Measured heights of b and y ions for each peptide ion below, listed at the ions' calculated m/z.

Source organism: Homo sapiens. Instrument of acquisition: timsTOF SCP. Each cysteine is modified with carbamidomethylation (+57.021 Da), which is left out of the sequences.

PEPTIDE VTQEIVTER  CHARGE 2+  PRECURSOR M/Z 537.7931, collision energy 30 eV
304.162,24 y2
329.182,18 b3
405.209,86 y3
458.225,42 b4
504.278,42 y4
571.309,24 b5
617.362,60 y5
746.404,100 y6
771.425,7 b7
874.463,55 y7
975.511,38 y8

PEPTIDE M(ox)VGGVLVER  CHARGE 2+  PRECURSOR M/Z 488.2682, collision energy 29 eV
304.133,100 b3
361.154,14 b4
403.230,87 y3
460.222,87 b5
516.314,35 y4
615.382,62 y5
672.404,41 y6
729.425,81 y7
801.417,69 b8
828.494,26 y8

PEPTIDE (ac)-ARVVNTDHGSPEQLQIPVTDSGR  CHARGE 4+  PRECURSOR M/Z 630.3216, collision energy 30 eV
496.749,43 b9^2+
607.330,83 y11^2+
731.368,82 y7
763.894,72 y14^2+
792.405,41 y15^2+
918.448,100 y17^2+
992.491,49 b9
992.516,37 b18^2+